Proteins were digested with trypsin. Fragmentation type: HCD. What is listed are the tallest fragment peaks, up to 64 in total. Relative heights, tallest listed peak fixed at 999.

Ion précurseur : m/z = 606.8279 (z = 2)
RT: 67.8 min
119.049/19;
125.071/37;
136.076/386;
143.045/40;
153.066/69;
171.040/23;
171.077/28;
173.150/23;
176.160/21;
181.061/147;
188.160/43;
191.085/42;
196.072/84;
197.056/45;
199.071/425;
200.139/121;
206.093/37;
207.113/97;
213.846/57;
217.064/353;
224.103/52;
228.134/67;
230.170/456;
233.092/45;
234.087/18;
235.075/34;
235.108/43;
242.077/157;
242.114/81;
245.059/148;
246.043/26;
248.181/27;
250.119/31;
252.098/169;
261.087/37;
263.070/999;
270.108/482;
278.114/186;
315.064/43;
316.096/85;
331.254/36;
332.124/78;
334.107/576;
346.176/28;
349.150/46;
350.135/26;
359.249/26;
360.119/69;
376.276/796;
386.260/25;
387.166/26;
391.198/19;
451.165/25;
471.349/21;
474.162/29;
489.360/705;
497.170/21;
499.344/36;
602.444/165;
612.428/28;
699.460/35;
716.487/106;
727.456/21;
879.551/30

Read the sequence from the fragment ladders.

A neutral mass of 1211.641 Da follows from the precursor at m/z 606.8279 with charge 2+.

y series | from C-terminus | start H2O + H+ (19.018):
y1 376.276: +357.258 = K(+229.16)
y2 489.360: +113.084 = L/I
y3 602.444: +113.084 = L/I
y4 716.487: +114.043 = N
y5 879.551: +163.064 = Y
Taking the last y ion from MH+ leaves 333.10 = a gap that could be M(+15.99) + W

b-ion series, N-terminus onward, starting at 1.007 (a proton):
b2 263.070: +262.063 = a gap that could be D + M(+15.99), or M + M
b3 334.107: +71.037 = A
b4 497.170: +163.063 = Y

Reading, N- to C-terminus: [gap 262.063]AYNLLK(+229.16) (unresolved stretches are given as masses). L stands for leucine or isoleucine, which have the same mass.

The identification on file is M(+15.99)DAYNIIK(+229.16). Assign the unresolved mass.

262.063: M(+15.99)D, 262.062 by calculation
Peptide mass: 1211.642 Da (calculated).

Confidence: 0.99
Fragment annotation: 376.276 y(1), 489.360 y(2), 602.444 y(3), 716.487 y(4), 879.551 y(5), 263.070 b(2), 334.107 b(3), 497.170 b(4), 359.249 y(1)-NH3, 471.349 y(2)-H2O, 699.460 y(4)-NH3, 199.071 b(2)-CH4SO, 245.059 b(2)-H2O, 270.108 b(3)-CH4SO, 316.096 b(3)-H2O, 235.075 a(2), 200.139 internal NI-CO, 207.113 internal AY-CO, 228.134 internal NI, 235.108 internal AY, 250.119 internal YN-CO, 278.114 internal YN, 349.150 internal AYN, 350.135 internal DAY, 391.198 internal YNI, 136.076 imm Y, 230.170 intact tag